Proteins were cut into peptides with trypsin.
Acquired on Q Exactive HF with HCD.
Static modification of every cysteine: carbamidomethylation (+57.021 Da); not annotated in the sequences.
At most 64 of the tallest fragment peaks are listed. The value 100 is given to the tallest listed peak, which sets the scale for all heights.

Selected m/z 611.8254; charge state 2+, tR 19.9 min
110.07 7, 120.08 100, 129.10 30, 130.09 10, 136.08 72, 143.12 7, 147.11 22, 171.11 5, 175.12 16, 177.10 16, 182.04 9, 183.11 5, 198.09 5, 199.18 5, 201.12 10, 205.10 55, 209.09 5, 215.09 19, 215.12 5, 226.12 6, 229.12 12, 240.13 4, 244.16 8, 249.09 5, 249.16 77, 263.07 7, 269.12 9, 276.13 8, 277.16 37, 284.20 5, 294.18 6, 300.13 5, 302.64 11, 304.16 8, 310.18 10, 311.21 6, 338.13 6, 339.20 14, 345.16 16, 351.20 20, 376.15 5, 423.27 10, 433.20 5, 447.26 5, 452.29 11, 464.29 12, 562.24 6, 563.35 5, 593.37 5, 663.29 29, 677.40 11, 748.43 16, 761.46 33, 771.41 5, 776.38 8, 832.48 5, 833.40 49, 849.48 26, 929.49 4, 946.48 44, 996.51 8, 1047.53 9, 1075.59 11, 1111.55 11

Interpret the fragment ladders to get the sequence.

The precursor ion (m/z 611.8254, charge 2+) has a neutral mass of 1221.636 Da.

Series: y; read from: C-terminus; start: water plus a proton (19.018):
y1 175.12: +156.10 = R
y2 304.16: +129.04 = E
y3 433.20: +129.04 = E
y4 562.24: +129.04 = E
y5 663.29: +101.05 = T
y6 776.38: +113.09 = L/I
y7 833.40: +57.02 = G
y8 946.48: +113.08 = L/I
Gap from the last y ion to MH+: 276.16 = maybe L/I + Y; order not shown

b ions in order from the N-terminus, measured from a proton (1.007):
b2 277.16: +276.15 = maybe L/I + Y; order not shown
b4 447.26: +170.10 = maybe A + V, or G + L/I; order not shown

What the steps support is (276.15 Da)LGLTEEER; they leave the rest open. Mass does not tell L from I, so L stands for either.

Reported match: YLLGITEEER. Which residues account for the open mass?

YL weighs 276.147, for the gap of 276.15.
Whole peptide: calculated 1221.624 Da, measured 1221.636.

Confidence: good, 90%
Peaks accounted for: Y immonium 136.08; y1+ 175.12; a2+ 249.16; b2+ 277.16; internal LLG 284.20; y2+ 304.16; y3+ 433.20; b4+ 447.26; y4+ 562.24; y5+ 663.29; y6+ 776.38; y7+ 833.40; y8+ 946.48